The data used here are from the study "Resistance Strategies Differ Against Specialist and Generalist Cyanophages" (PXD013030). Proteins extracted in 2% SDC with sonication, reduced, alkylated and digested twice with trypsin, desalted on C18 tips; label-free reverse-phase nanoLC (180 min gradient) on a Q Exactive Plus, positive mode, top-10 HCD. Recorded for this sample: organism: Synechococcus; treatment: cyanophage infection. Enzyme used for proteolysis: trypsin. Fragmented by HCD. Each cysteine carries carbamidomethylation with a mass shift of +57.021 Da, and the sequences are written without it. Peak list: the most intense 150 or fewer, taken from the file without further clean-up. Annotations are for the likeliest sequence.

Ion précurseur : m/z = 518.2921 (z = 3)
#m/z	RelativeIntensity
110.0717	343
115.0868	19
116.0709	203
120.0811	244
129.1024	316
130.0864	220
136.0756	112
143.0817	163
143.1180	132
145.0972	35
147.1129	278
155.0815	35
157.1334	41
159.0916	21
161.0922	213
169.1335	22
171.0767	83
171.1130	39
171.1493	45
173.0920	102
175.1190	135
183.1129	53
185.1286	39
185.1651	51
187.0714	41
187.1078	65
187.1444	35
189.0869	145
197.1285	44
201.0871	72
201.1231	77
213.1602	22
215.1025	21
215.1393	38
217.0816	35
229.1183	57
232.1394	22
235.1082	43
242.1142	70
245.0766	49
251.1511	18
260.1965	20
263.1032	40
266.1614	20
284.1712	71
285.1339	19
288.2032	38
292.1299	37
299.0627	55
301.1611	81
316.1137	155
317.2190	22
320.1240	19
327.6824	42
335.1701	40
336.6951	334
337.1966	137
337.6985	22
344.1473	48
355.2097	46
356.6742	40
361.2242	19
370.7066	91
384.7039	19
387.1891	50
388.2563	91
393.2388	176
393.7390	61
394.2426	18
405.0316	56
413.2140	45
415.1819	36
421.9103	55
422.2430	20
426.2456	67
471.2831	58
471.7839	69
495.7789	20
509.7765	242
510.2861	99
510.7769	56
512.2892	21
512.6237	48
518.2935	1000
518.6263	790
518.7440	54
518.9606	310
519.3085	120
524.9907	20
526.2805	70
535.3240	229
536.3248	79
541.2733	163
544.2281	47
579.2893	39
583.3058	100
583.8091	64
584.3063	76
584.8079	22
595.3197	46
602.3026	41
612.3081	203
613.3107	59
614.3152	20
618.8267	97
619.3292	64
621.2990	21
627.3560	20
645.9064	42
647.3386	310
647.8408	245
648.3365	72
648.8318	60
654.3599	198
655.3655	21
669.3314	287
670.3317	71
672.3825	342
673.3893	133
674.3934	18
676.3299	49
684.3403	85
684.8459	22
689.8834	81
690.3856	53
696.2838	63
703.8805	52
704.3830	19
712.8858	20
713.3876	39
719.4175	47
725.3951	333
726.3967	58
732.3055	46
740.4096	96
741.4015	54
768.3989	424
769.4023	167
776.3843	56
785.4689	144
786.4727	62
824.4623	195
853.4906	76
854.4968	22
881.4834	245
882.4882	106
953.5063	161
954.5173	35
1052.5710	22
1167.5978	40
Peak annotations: 147.1129 y1 +K, 260.1965 y2 +L, 317.2190 y3 +G, 388.2563 y4 +A, 535.3240 y5 +F, 672.3825 y6 +H, 336.6951 y6²⁺, 785.4689 y7 +I, 393.2388 y7²⁺, 471.2831 y9²⁺ +GV, 301.1611 b3 +SGR, 612.3081 b6 +PVD, 669.3314 b7 +G, 335.1701 b7²⁺, 768.3989 b8 +V, 384.7039 b8²⁺, 881.4834 b9 +I, 509.7765 b10²⁺ +H, 583.3058 b11²⁺ +F, 618.8267 b12²⁺ +A, 647.3386 b13²⁺ +G, 703.8805 b14²⁺ +L, 129.1024 y1-H2O, 130.0864 y1-NH3, 740.4096 a8, 853.4906 a9, 512.2892 precursor-H2O³⁺, 518.2935 precursor³⁺, 143.1180 int(GL-CO), 169.1335 int(PV-CO), 171.1130 int(GL), 185.1651 int(VI-CO), 187.1078 int(VD-CO), 197.1285 int(PV), 213.1602 int(VI), 215.1025 int(VD), 251.1511 int(IH), 285.1339 int(HF), 110.0717 imm(H), 120.0811 imm(F), 337.1966 y6²⁺ 13C, 337.6985 y6²⁺ 13C2, 393.7390 y7²⁺ 13C, 394.2426 y7²⁺ 13C2, 471.7839 y9²⁺ 13C, 518.6263 precursor³⁺ 13C, 518.9606 precursor³⁺ 13C2, 536.3248 y5 13C, 583.8091 b11²⁺ 13C, 584.3063 b11²⁺ 13C2, 584.8079 b11²⁺ 13C3, 613.3107 b6 13C, 614.3152 b6 13C2, 619.3292 b12²⁺ 13C, 647.8408 b13²⁺ 13C, 648.3365 b13²⁺ 13C2, 670.3317 b7 13C, 673.3893 y6 13C, 674.3934 y6 13C2, 704.3830 b14²⁺ 13C, 769.4023 b8 13C, 786.4727 y7 13C, 854.4968 a9 13C, 882.4882 b9 13C
ID: SGRPVDGVIHFAGLK
Confidence: 99%
Formula: C70H113N21O19
Calculated mass: 1551.8522 Da
Cleavages seen: 10 of 14
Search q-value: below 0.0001
Observed mass: 1551.854 Da
Stretches of unproven order: S1-R3, P4-D6